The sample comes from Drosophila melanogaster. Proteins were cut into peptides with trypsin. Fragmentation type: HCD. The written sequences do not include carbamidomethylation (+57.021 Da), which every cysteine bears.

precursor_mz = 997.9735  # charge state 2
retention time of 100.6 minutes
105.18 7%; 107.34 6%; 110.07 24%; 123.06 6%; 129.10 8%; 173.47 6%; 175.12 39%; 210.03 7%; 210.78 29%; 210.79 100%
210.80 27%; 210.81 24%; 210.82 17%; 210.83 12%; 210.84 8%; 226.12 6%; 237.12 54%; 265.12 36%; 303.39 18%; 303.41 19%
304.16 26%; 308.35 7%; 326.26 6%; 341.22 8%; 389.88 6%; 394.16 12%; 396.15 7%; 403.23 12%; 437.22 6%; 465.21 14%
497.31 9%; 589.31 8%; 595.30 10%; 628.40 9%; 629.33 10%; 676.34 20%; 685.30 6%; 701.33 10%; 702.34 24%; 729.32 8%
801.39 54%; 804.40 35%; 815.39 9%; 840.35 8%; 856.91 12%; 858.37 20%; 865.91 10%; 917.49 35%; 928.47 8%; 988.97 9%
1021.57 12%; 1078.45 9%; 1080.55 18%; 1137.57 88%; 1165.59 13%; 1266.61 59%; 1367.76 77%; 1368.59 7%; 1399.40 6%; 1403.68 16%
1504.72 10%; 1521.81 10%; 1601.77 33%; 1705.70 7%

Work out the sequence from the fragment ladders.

Since the precursor at m/z 997.9735 has charge 2+, its neutral mass is 1993.932 Da.

y-ion ladder, read starting at the C-terminus, from H2O plus a proton (19.018):
y1 175.12: +156.10 = R
y2 304.16: +129.04 = E
y3 403.23: +99.07 = V
y4 589.31: +186.08 = W
y5 676.34: +87.03 = S
y6 804.40: +128.06 = Q
y7 917.49: +113.09 = L/I
y8 1080.55: +163.06 = Y
y9 1137.57: +57.02 = G
y10 1266.61: +129.04 = E
y11 1403.68: +137.07 = H
y12 1504.72: +101.04 = T
y13 1601.77: +97.05 = P
From the last y ion up to MH+: 393.17 = a gap, not read here

Reading from the N-terminal end, the b series starts at a proton (1.007):
b2 265.12: +264.11 = maybe T + Y; order not shown
b3 394.16: +129.04 = E
b? 729.32: +335.16 = a gap, not read here
b? 858.37: +129.05 = E
b? 1078.45: +220.08 = maybe G + Y; order not shown

Combined: [gap 264.11]EPTHEGYLQSWVER. These steps give only the mass of each gap. Any L could be I.

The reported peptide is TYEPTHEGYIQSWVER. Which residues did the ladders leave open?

- TY: calculated 264.111, observed 264.11
Its calculated mass is 1993.917 Da, and the precursor gives 1993.932.

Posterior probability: 99%
Explained peaks:
immonium H 110.07
y1 175.12
a2 237.12
b2 265.12
y2 304.16
b3 394.16
y3 403.23
EPTH internal 465.21
y4 589.31
y5 676.34
PTHEGY internal 685.30
a6 701.33
y11^2 702.34
b6 729.32
y13^2 801.39
y6 804.40
b7-18 840.35
y14-18^2 856.91
b7 858.37
y14^2 865.91
y7 917.49
parent-18^2 988.97
b9 1078.45
y8 1080.55
y9 1137.57
y10 1266.61
y11 1403.68
y12 1504.72
y13 1601.77